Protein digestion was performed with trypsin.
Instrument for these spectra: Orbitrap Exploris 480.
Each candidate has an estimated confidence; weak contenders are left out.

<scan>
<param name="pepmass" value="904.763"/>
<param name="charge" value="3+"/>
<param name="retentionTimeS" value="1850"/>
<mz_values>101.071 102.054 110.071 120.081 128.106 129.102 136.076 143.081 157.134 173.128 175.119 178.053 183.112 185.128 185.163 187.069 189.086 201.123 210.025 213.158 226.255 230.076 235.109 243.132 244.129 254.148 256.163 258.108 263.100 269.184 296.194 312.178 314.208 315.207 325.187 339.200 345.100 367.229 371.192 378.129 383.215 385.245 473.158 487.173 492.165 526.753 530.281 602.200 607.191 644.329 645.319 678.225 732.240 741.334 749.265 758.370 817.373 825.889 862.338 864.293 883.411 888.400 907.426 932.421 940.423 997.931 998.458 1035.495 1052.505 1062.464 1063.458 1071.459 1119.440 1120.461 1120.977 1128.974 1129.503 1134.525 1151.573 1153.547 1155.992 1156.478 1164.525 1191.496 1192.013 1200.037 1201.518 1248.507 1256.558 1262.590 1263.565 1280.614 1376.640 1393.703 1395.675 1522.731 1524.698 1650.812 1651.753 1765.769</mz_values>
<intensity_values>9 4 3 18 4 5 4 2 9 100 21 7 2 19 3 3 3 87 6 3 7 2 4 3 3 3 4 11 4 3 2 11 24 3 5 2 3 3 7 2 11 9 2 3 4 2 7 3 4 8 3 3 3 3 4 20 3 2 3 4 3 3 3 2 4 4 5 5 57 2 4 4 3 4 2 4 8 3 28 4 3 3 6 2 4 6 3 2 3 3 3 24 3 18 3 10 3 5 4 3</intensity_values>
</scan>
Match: TVIAADFDNDQELEVFFNNFAHR (confidence 99%)
Theoretical neutral mass: 2711.2616 Da; Explained intensity: 76%; Bond coverage: 16 of 22; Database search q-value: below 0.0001; Measured neutral mass: 2711.267 Da; Residues whose order the peaks leave open: T1-V2, A5-N9
Matched peaks:
| m/z | ion |
|---|---|
| 101.071 | immonium Q |
| 102.054 | immonium E |
| 110.071 | immonium H |
| 120.081 | immonium F |
| 143.081 | int AA |
| 157.134 | int IA-CO |
| 173.128 | a2 |
| 175.119 | y1 |
| 183.112 | b2-H2O |
| 185.128 | int IA |
| 185.163 | int VI-CO |
| 187.069 | int AD |
| 201.123 | b2 |
| 213.158 | int VI |
| 230.076 | int DN |
| 235.109 | int DF-CO |
| 243.132 | int EL |
| 256.163 | int IAA |
| 258.108 | int QE |
| 263.100 | int DF |
| 296.194 | b3-H2O |
| 312.178 | y2 |
| 314.208 | b3 |
| 367.229 | b4-H2O |
| 371.192 | int QEL |
| 378.129 | int DFD |
| 383.215 | y3 |
| 385.245 | b4 |
| 526.753 | y8(2+) |
| 530.281 | y4 |
| 644.329 | y5 |
| 741.334 | y6-NH3 |
| 758.370 | y6 |
| 883.411 | y14(2+) |
| 888.400 | y7-NH3 |
| 1035.495 | y8-NH3 |
| 1052.505 | y8 |
| 1062.464 | b10 |
| 1151.573 | y9 |
| 1155.992 | y19-NH3(2+) |
| 1164.525 | y19(2+) |
| 1200.037 | y20(2+) |
| 1262.590 | y10-H2O |
| 1280.614 | y10 |
| 1393.703 | y11 |
| 1522.731 | y12 |
| 1650.812 | y13 |